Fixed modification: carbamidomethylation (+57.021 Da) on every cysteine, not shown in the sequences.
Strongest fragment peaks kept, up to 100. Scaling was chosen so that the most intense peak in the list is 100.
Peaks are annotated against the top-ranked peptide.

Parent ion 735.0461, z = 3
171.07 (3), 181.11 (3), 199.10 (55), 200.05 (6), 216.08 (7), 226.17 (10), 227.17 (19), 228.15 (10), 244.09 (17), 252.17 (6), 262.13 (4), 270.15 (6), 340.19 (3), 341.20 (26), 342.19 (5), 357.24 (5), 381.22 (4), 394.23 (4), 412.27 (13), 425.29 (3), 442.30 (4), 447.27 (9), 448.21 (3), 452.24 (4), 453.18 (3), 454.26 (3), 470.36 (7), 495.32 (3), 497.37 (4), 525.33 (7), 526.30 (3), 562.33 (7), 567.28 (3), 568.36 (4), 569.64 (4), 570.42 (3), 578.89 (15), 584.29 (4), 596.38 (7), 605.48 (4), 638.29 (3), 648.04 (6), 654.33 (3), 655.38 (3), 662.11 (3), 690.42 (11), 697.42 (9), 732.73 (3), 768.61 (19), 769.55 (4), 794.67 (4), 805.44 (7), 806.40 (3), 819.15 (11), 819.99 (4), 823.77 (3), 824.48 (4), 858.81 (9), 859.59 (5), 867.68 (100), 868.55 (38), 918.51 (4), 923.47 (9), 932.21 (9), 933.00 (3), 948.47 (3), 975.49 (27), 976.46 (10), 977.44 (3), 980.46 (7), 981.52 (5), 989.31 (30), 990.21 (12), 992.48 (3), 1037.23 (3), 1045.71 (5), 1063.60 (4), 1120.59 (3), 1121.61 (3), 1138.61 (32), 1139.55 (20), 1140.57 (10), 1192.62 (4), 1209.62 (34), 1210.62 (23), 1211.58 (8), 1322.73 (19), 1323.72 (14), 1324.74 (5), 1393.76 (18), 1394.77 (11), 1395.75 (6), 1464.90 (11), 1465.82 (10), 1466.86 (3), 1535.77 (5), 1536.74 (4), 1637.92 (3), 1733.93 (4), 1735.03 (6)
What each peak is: 262.13 (y2 +DK) | 447.27 (y4 +AN) | 562.33 (y5 +D) | 690.42 (y6 +K) | 805.44 (y7 +D) | 918.51 (y8 +L) | 975.49 (y9 +G) | 1138.61 (y10 +Y) | 1209.62 (y11 +A) | 605.48 (y11++) | 1322.73 (y12 +L) | 662.11 (y12++) | 1393.76 (y13 +A) | 697.42 (y13++) | 1464.90 (y14 +A) | 1535.77 (y15 +A) | 768.61 (y15++) | 819.15 (y16++ +T) | 1733.93 (y17 +P) | 867.68 (y17++) | 578.89 (y17+++) | 932.21 (y18++ +E) | 989.31 (y19++ +N) | 1045.71 (y20++ +I) | 227.17 (b2 +II) | 341.20 (b3 +N) | 470.36 (b4 +E) | 567.28 (b5 +P) | 244.09 (y2-H2O) | 1120.59 (y10-H2O) | 1121.61 (y10-NH3) | 1192.62 (y11-NH3) | 452.24 (b4-H2O) | 199.10 (a2) | 448.21 (y4 isotope) | 806.40 (y7 isotope) | 976.46 (y9 isotope) | 1139.55 (y10 isotope) | 1210.62 (y11 isotope) | 1323.72 (y12 isotope) | 1394.77 (y13 isotope) | 1465.82 (y14 isotope) | 1536.74 (y15 isotope)
Candidate peptides:
1. IINEPTAAALAYGLDKDANDK - 99%
Formula: C96H155N25O34
Error: -0.2 ppm
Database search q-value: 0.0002
Observed mass: 2202.116 Da

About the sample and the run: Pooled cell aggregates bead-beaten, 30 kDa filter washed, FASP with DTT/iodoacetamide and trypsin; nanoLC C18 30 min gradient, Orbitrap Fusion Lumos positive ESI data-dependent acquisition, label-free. The sample: organism: enrichment culture (Acetobacterium wieringae and Comamonas sp.); material: cells; medium: H2/bicarbonate minimal medium; treatment: isoprene; time: 10 days. The proteins underwent trypsin digestion. MS2 spectra: HCD, acquired on Orbitrap Fusion Lumos. Expect fragment mass errors of up to 0.5 m/z.